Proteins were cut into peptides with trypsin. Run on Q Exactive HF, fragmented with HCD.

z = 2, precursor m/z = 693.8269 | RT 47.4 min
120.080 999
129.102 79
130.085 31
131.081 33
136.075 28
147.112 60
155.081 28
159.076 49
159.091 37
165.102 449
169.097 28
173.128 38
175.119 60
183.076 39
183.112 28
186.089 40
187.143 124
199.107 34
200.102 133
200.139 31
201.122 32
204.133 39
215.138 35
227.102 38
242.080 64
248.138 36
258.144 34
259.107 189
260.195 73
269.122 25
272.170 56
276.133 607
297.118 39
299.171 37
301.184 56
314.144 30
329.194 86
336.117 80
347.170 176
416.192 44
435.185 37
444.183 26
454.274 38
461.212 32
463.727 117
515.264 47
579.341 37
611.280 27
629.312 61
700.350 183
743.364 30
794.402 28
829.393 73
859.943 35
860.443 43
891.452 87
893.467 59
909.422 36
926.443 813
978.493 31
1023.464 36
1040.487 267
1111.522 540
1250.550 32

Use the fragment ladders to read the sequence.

The 2+ precursor at m/z 693.8269 corresponds to a neutral mass of 1385.639 Da.

y series from the C-terminal end, starting value H2O + H+ (19.018):
y1 175.119: +156.101 = R
y2 272.170: +97.051 = P
y3 329.194: +57.024 = G
y5 629.312: +300.118 = a gap that fits H + Y, or N + W (order open)
y6 700.350: +71.038 = A
y7 829.393: +129.043 = E
y8 926.443: +97.050 = P
y9 1040.487: +114.044 = N
y10 1111.522: +71.035 = A
From the final y ion to the full peptide (MH+): 275.12 = a gap that fits F + Q, or K + M(+15.99) (order open)

The b ladder begins at 1.007 (a proton) and is read from the N-terminus:
b2 276.133: +275.126 = a gap that fits F + Q, or K + M(+15.99) (order open)
b3 347.170: +71.037 = A
b4 461.212: +114.042 = N

Partial sequence: {275.126}ANPEA{300.118}GPR.

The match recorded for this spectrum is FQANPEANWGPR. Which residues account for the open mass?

The gap of 275.126 is FQ, calculated 275.127.
The gap of 300.118 is NW, calculated 300.122.
The whole peptide comes to 1385.648 Da, against 1385.639 measured.

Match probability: 99%
Peak assignments: 120.080 -> immonium F; 155.081 -> internal GP; 159.091 -> immonium W; 175.119 -> y1; 199.107 -> internal PE-CO; 200.102 -> internal QA; 227.102 -> internal PE; 248.138 -> a2; 259.107 -> b2-NH3; 272.170 -> y2; 276.133 -> b2; 314.144 -> internal QAN; 329.194 -> y3; 347.170 -> b3; 444.183 -> b4-NH3; 461.212 -> b4; 463.727 -> y8²⁺; 629.312 -> y5; 700.350 -> y6; 829.393 -> y7; 909.422 -> y8-NH3; 926.443 -> y8; 1023.464 -> y9-NH3; 1040.487 -> y9; 1111.522 -> y10